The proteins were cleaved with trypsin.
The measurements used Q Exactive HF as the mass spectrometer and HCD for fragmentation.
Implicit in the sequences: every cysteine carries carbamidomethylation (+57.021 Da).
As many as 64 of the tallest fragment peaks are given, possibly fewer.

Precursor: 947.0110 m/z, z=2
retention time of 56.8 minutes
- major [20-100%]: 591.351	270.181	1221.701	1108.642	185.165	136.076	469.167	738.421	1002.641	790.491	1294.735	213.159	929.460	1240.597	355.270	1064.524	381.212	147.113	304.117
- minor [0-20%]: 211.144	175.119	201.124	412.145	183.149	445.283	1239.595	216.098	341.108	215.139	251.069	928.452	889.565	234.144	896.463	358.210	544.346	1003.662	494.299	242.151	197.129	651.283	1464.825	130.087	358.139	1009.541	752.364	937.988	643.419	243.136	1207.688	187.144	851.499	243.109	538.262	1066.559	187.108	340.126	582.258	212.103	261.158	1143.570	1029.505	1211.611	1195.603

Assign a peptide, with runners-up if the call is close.
QNDAGLSVGSLLFPLFSK (high)

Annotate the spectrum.
130.087  y1-NH3
147.113  y1
234.144  y2
242.151  AGL internal
243.109  b2
340.126  b3-H2O
341.108  b3-NH3
358.139  b3
358.210  LFP internal
381.212  y3
412.145  b4-NH3
469.167  b5-NH3
494.299  y4
582.258  b6-NH3
591.351  y5
738.421  y6
851.499  y7
937.988  precursor-H2O 2+
1108.642  y10
1207.688  y11
1294.735  y12
1464.825  y14